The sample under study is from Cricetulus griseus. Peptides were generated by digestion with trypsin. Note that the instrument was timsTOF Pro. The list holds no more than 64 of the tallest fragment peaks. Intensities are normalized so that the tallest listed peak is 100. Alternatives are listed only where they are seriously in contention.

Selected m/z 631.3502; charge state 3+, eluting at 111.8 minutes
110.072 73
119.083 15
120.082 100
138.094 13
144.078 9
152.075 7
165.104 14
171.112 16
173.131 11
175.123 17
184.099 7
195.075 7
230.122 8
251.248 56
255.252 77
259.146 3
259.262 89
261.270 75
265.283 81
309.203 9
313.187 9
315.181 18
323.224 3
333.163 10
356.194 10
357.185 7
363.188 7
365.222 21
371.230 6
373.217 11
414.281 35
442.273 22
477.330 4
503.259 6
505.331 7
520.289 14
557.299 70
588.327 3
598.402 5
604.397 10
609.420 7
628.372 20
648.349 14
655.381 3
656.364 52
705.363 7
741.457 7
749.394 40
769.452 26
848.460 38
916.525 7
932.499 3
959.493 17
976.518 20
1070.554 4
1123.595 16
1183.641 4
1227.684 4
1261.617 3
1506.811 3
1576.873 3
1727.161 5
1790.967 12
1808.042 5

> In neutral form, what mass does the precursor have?
It is 1891.029 Da, since (m/z − 1.00728) × 3 gives that value.

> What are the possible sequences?
[TMTpro]-HDVLFQVTQFPTR - 99%

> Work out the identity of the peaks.
373.217 [y_3]; 520.289 [y_4]; 648.349 [y_5]; 749.394 [y_6]; 848.460 [y_7]; 976.518 [y_8]; 1123.595 [y_9]; 442.273 [b_1]; 557.299 [b_2]; 656.364 [b_3]; 769.452 [b_4]; 916.525 [b_5]; 356.194 [y_3-NH3]; 503.259 [y_4-NH3]; 959.493 [y_8-NH3]; 1227.684 [b_8-NH3]; 414.281 [a_1]; 628.372 [a_3]; 741.457 [a_4]; 110.072 [imm(H)]; 120.082 [imm(F)]

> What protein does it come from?
Chondroitin sulfate proteoglycan 4 (Cspg4, A0A9J7JMH9), residues 1746 to 1758; number of other genes with the same peptide: 2.

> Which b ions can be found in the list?
b1, b2, b3, b4 and b5.